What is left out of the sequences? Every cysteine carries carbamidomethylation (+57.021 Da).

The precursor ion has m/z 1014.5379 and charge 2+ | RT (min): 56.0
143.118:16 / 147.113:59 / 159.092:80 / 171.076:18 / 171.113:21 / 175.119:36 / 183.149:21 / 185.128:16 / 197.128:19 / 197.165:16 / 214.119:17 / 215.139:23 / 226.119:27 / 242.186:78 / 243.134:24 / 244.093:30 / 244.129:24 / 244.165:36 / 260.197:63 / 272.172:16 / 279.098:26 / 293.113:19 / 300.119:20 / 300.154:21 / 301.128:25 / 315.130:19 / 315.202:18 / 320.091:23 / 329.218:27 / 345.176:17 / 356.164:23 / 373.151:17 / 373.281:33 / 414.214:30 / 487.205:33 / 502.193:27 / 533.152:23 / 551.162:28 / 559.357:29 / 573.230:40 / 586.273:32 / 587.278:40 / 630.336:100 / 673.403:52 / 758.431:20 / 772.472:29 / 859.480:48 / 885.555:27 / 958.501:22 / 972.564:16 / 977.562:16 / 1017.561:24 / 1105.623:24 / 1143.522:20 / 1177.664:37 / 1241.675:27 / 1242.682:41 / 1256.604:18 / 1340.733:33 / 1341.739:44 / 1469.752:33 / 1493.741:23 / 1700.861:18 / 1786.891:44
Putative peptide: IKSTEEYYELVNWLLK 99%
Modified residues: none
Elemental formula: C96H146N20O28
Monoisotopic mass: 2027.0615 Da
Precursor mass error: -0.1 ppm
Intensity explained: 36%
Bonds covered: 11 of 15
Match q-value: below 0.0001
Organism: Aliivibrio salmonicida
Order not shown by the fragments: I1-K2, T4-E6, Y8-E9
Fragment ions:
m/z 147.113: y1
m/z 159.092: imm W
m/z 242.186: b2
m/z 260.197: y2
m/z 329.218: b3
m/z 373.281: y3
m/z 414.214: internal NWL
m/z 559.357: y4
m/z 673.403: y5
m/z 772.472: y6
m/z 885.555: y7
m/z 1143.522: b9
m/z 1177.664: y9
m/z 1256.604: b10
m/z 1340.733: y10
m/z 1341.739: y10 M+1
m/z 1786.891: y14

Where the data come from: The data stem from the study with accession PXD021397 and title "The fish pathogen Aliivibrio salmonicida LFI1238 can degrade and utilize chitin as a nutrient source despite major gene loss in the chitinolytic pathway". Taxon: Aliivibrio salmonicida LFI1238. Experimental condition: strain: LFI1238; medium: minimal medium with 1% beta-chitin as sole carbon source; time: mid-exponential phase. The digest was prepared with trypsin. Instrument = Q Exactive; fragmentation = HCD.